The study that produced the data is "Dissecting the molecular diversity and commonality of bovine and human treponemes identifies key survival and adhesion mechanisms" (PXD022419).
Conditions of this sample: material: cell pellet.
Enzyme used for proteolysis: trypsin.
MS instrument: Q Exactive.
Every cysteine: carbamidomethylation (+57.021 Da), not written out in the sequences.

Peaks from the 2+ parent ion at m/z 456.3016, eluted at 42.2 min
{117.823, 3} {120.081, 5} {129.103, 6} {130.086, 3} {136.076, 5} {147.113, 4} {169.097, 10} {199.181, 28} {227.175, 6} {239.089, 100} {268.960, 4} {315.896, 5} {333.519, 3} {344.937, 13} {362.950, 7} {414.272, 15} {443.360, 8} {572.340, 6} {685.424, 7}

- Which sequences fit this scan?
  {"LLLGTPAVK": "85%", "LIIPNTLK": "15%"}

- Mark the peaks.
  a2 (199.181); y4 (414.272); y7 (685.424); y1-H2O (129.103); y6 (572.340); b2 (227.175); y1 (147.113); y1-NH3 (130.086)

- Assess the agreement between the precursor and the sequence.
  Expected m/z 456.2999; deviation +3.8 ppm.

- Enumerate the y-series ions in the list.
  y1, y4, y6 and y7.